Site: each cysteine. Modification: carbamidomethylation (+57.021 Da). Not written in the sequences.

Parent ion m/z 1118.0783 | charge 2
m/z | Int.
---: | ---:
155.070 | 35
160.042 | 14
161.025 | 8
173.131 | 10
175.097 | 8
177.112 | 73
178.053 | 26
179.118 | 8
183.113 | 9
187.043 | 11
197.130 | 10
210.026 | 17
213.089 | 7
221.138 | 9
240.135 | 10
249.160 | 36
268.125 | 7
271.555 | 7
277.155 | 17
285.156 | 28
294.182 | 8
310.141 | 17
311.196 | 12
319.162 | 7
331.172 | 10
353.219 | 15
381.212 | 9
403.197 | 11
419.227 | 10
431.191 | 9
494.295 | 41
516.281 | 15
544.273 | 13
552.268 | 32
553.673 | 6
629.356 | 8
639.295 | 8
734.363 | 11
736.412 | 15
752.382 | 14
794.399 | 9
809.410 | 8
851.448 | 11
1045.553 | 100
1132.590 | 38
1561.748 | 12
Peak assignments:
| m/z | ion |
|---|---|
| 294.182 | y2 +FK |
| 494.295 | y4 +SL |
| 736.412 | y6 +LE |
| 851.448 | y7 +D |
| 1045.553 | y9 +PP |
| 1132.590 | y10 +S |
| 1561.748 | y14 |
| 277.155 | b2 +LY |
| 544.273 | b5-NH3 |
| 249.160 | a2 |
| 285.156 | internal IGN |
| 310.141 | internal PPD |
| 381.212 | internal VSPP |
| 552.268 | internal PPDLE |
| 639.295 | internal PPDLES |
Sequences that fit: {"LYIGNLSENVSPPDLESLFK": "probable"}
Elemental formula: C102H159N23O33
Calculated mass: 2234.1471 Da
Mass error: -2.2 ppm
Bond coverage: 8 of 19
Precursor neutral mass: 2234.142 Da

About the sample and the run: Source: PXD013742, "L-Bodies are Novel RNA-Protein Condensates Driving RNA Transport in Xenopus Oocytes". Organism: Xenopus laevis. Sample conditions: material: oocyte lysate, cross-linked, size-exclusion void-volume fractions; time: stage II oocyte. enzyme=trypsin. The data come from Q Exactive.